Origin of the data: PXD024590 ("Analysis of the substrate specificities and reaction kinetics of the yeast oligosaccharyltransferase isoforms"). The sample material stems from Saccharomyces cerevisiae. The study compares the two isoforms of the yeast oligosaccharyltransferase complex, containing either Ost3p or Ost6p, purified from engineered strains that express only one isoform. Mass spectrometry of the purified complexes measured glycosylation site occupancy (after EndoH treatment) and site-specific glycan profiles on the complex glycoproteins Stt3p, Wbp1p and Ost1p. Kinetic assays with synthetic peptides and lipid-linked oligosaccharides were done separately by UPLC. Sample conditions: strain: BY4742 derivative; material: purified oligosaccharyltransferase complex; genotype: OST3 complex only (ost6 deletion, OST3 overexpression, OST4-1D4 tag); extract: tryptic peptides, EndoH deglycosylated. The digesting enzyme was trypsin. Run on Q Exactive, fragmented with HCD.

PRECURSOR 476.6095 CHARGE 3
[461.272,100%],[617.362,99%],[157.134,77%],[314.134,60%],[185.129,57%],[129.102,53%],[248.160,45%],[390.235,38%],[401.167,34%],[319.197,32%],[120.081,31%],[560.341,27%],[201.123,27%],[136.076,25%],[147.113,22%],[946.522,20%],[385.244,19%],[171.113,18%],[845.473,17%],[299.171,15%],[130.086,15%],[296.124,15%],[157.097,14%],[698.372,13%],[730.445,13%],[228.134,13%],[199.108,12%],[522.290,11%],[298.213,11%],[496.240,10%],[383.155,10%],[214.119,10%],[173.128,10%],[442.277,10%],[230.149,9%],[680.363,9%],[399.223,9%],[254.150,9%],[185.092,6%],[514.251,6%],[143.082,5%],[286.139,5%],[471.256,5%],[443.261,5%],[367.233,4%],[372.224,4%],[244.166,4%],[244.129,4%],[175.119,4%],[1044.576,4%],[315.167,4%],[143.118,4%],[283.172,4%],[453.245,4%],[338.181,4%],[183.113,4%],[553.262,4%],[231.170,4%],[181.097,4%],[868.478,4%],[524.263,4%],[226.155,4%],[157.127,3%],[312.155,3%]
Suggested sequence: ALLSPTDLGVAAATK
Certainty: very strong
Modified residues: none | Formula: C63H110N16O21 | Explained intensity: 87% | Cleavages seen: 13 of 14 | Protein: Nucleus export protein BRL1 (BRL1, P38770) | Position in protein: 148-162 | Protein's organism: Saccharomyces cerevisiae | Measured neutral mass: 1426.807 Da
Annotated peaks:
y1: 147.113
y2: 248.160
y3: 319.197
y4: 390.235
y5: 461.272
y6: 560.341
y7: 617.362
y8: 730.445
y9: 845.473
y10: 946.522
y11++: 522.290
b2: 185.129
b3: 298.213
b4: 385.244
b7: 698.372
b9: 868.478
y1-H2O: 129.102
y1-NH3: 130.086
y2-H2O: 230.149
y4-H2O: 372.224
y5-H2O: 443.261
b4-H2O: 367.233
b7-H2O: 680.363
a2: 157.134
int AA: 143.082
int LG-CO: 143.118
int GV: 157.097
int LG: 171.113
int LS-CO: 173.128
int PT-H2O: 181.097
int LS-H2O: 183.113
int SP: 185.092
int PT: 199.108
int LS: 201.123
int AAA: 214.119
int GVA: 228.134
int AAT: 244.129
int SPT: 286.139
int PTD-H2O: 296.124
int GVAA: 299.171
int PTD: 314.134
int AAAT: 315.167
int LSPT: 399.223
int SPTD: 401.167